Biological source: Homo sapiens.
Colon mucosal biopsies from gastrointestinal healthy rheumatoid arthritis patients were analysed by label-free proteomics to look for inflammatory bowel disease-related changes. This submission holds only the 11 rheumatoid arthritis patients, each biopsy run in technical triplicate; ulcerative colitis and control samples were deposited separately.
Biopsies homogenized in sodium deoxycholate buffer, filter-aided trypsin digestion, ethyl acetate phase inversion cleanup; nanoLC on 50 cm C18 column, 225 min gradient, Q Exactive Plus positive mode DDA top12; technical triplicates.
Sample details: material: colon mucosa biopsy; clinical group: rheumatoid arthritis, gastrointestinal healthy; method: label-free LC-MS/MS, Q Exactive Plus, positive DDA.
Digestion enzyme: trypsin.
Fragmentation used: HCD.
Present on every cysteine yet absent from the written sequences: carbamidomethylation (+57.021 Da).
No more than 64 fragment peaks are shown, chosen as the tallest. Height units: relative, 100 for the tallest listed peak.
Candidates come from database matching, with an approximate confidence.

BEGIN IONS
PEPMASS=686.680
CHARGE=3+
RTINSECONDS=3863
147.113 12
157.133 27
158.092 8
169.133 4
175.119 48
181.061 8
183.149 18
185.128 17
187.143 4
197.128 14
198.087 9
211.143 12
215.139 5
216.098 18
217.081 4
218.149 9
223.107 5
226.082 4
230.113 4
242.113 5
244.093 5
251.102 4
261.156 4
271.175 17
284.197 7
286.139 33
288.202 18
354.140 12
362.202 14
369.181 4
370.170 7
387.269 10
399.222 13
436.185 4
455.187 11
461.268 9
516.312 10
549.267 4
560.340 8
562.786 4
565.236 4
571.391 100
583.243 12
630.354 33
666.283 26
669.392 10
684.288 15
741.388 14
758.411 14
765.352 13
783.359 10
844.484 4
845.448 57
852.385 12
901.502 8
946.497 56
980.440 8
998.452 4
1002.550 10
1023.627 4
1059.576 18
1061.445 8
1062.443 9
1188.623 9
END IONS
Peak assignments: {"y(1) +R": 175.119, "y(2) +L": 288.202, "y(3) +V": 387.269, "y(4) +E": 516.312, "y(5) +N": 630.354, "y(6) +Q": 758.411, "y(7) +S": 845.448, "y(8) +T": 946.497, "y(9) +L": 1059.576, "b(2) +SE": 217.081, "b(3) +H": 354.140, "b(4) +T": 455.187, "b(5) +Q": 583.243, "b(6) +T": 684.288, "b(7) +V": 783.359, "b(9) +SQ": 998.452, "y(1)-NH3": 158.092, "y(2)-NH3": 271.175, "y(6)-NH3": 741.388, "b(5)-H2O": 565.236, "b(6)-H2O": 666.283, "b(7)-H2O": 765.352, "b(8)-H2O": 852.385, "b(9)-H2O": 980.440, "internal-LT-CO": 187.143, "internal-LT-H2O": 197.128, "internal-SQ-H2O": 198.087, "internal-LT": 215.139, "internal-SQ": 216.098, "internal-NE-H2O": 226.082, "internal-TQ": 230.113, "internal-NE": 244.093}
Sequences that fit:
#1 SEHTQTVSQLTSQNEVLR picked at isotope +1 (90%)
Modified residues: none; Explained intensity: 56%; Bond coverage: 15 of 17; Organism: Homo sapiens; Precursor neutral mass: 2057.018 Da (M+1 peak); Residues whose order the peaks leave open: S1-E2, S8-Q9